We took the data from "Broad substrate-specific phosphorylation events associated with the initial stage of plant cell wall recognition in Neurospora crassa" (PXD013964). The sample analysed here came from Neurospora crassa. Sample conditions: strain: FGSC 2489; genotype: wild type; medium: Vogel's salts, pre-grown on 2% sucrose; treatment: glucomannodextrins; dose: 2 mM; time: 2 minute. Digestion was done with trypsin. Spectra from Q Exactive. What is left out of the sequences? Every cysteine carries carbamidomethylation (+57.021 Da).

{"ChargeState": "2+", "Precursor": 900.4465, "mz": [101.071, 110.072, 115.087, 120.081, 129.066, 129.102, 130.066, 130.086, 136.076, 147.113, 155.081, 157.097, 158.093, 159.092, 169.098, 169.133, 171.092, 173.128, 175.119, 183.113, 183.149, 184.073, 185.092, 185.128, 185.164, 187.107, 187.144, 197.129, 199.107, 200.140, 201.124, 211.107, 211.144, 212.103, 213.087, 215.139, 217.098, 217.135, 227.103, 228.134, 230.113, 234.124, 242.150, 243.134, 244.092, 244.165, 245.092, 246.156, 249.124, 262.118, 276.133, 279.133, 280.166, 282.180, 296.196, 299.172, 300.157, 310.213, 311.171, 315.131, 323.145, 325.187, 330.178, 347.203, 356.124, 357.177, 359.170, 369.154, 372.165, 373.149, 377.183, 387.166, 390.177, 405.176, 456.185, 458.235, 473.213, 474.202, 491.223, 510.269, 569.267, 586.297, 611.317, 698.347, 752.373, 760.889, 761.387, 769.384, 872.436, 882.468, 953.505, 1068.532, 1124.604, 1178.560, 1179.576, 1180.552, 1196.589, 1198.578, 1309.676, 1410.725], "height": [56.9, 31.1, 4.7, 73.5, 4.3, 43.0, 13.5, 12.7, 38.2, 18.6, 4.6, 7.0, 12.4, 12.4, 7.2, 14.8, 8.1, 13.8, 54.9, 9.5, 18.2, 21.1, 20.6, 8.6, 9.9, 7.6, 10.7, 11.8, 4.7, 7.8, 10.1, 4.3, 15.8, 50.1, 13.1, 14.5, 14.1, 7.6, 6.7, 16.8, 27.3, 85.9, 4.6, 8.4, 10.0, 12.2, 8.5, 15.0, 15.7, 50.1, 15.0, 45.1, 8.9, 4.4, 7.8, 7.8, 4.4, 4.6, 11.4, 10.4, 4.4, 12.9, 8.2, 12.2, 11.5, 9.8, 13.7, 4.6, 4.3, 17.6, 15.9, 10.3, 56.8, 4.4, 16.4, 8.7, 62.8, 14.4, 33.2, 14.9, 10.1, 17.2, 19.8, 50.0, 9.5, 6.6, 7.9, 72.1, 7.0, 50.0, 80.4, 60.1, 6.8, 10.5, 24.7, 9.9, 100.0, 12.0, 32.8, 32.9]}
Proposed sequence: NFQTIQDALASTYTAR
Match confidence: secure
Alternatives: n/a
PTMs: none
Explained intensity: 67%
Bond coverage: 14 of 15
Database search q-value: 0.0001
Protein match: cysteine--tRNA ligase (NCU05642, Q7S618)
Organism: Neurospora crassa
Neutral mass: 1798.878 Da
Residues the ladder does not order: N1-F2
Peak labels: {"1196.59": "y11", "234.12": "a2", "953.51": "y9", "120.08": "imm F", "769.38": "y7", "473.21": "b4-H2O", "1068.53": "y10", "101.07": "imm Q", "390.18": "b3", "175.12": "y1", "212.10": "internal-QT-H2O", "262.12": "b2", "698.35": "y6", "882.47": "y8", "136.08": "imm Y", "491.22": "b4", "1410.73": "y13", "1309.68": "y12", "230.11": "internal-QT", "611.32": "y5", "373.15": "b3-NH3", "586.30": "b5-H2O", "377.18": "internal-FQT", "276.13": "internal-FQ", "246.16": "y2", "510.27": "y4", "215.14": "internal-TI", "474.20": "b4-NH3", "359.17": "internal-FQT-H2O", "158.09": "y1-NH3", "347.20": "y3", "197.13": "internal-TI-H2O", "187.14": "internal-TI-CO", "315.13": "internal-QDA", "244.09": "internal-QD", "357.18": "internal-IQD", "185.13": "internal-AL", "245.09": "b2-NH3", "330.18": "y3-NH3", "761.39": "y14-NH3 2+", "760.89": "y14-H2O 2+", "242.15": "internal-IQ", "300.16": "internal-DAL", "372.17": "b3-H2O"}